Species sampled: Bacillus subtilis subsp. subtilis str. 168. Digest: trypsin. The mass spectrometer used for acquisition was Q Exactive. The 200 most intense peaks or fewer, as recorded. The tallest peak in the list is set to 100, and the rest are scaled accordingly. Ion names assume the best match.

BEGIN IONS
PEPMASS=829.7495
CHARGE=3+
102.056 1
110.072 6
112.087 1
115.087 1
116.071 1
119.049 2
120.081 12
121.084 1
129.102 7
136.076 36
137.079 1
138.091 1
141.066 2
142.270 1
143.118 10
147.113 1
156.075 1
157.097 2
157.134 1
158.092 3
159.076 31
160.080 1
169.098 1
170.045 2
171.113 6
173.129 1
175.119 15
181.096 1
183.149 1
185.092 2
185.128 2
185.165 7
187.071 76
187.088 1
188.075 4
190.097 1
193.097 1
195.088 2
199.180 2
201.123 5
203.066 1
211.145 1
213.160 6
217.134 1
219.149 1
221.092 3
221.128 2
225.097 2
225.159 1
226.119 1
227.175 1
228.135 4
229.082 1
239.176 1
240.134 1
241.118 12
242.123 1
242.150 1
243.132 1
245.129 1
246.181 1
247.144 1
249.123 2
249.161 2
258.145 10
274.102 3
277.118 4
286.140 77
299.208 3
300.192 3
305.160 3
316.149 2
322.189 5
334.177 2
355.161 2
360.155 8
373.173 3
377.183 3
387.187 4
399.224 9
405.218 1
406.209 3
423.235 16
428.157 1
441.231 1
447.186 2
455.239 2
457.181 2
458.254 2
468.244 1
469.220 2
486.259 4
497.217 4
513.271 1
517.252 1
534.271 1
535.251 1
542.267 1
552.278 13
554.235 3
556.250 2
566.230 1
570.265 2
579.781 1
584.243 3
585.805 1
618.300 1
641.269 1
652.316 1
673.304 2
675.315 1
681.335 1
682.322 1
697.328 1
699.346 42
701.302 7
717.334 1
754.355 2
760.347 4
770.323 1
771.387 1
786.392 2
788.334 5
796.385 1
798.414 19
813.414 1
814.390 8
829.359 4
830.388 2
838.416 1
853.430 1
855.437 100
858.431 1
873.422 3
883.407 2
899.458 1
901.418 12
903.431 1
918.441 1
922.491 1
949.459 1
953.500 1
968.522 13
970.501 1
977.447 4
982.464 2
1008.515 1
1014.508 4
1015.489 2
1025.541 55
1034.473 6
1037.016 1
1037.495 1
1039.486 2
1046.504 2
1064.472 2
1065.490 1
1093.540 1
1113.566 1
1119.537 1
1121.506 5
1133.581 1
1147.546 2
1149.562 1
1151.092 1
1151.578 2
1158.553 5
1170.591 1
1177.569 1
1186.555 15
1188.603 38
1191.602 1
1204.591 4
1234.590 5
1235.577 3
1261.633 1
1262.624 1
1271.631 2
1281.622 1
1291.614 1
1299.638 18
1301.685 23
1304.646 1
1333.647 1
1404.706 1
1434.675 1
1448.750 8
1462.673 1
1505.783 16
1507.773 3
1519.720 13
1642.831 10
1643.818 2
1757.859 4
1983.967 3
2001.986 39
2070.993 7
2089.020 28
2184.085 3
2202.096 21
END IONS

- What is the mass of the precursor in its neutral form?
  Applying (m/z − 1.00728) × 3 yields 2486.227 Da.

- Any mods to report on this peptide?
  No modification to report.

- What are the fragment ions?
  immonium E 102.06 | immonium H 110.07 | immonium R-NH3 112.09 | immonium F 120.08 | immonium F iso1 121.08 | internal GV-CO 129.10 | immonium Y 136.08 | immonium Y iso1 137.08 | internal AV-CO 143.12 | internal GV 157.10 | y(1)-NH3+ 158.09 | a(2)+ 159.08 | a(2)+ iso1 160.08 | internal AV 171.11 | internal LS-CO 173.13 | y(1)+ 175.12 | internal SP 185.09 | internal VL-CO 185.17 | b(2)+ 187.07 | b(2)+ iso1 188.08 | internal YG-CO 193.10 | internal HG 195.09 | internal LS 201.12 | internal VL 213.16 | internal PF-CO 217.13 | internal VF-CO 219.15 | internal YG 221.09 | internal TF-CO 221.13 | internal GIG 228.14 | internal PF 245.13 | internal VF 247.14 | internal TF 249.12 | a(3)+ 258.15 | internal FE 277.12 | b(3)+ 286.14 | internal VLS 300.19 | y(2)-NH3+ 305.16 | y(2)+ 322.19 | internal LYG 334.18 | internal PFD 360.16 | b(4)+ 399.22 | y(3)-NH3+ 406.21 | y(3)+ 423.24 | internal SPFD 447.19 | internal HGFL 455.24 | internal FDHG 457.18 | b(5)-H2O+ 468.24 | b(5)+ 486.26 | internal PFDH 497.22 | y(9)++ 513.27 | y(4)-H2O+ 534.27 | y(4)-NH3+ 535.25 | y(4)+ 552.28 | internal PFDHG 554.24 | y(10)-H2O++ 585.81 | y(5)-H2O+ 681.34 | y(5)-NH3+ 682.32 | y(5)+ 699.35 | internal PFDHGF 701.30 | y(6)+ 798.41 | y(14)-NH3++ 813.41 | y(7)-NH3+ 838.42 | y(7)+ 855.44 | y(8)+ 968.52 | b(9)+ 982.46 | y(9)-NH3+ 1008.52 | y(9)+ 1025.54 | b(10)+ 1039.49 | y(20)++ 1151.09 | a(11)+ 1158.55 | y(10)-H2O+ 1170.59 | b(11)+ 1186.56 | y(10)+ 1188.60 | b(12)-H2O+ 1281.62 | b(12)+ 1299.64 | y(11)+ 1301.69 | y(12)+ 1448.75 | y(13)+ 1505.78 | b(14)+ 1519.72 | y(14)+ 1642.83 | y(15)+ 1757.86 | y(17)-H2O+ 1983.97 | y(17)+ 2001.99 | y(18)-H2O+ 2070.99 | y(18)+ 2089.02 | y(19)-H2O+ 2184.09 | y(19)+ 2202.10

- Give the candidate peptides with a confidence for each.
  DAVLSPFDHGFLYGIGVFETFR
Conf.: 99%

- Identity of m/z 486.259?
  The signal at m/z 486.259 is annotated b(5)+: the first 5 residues (DAVLS), charge 1+.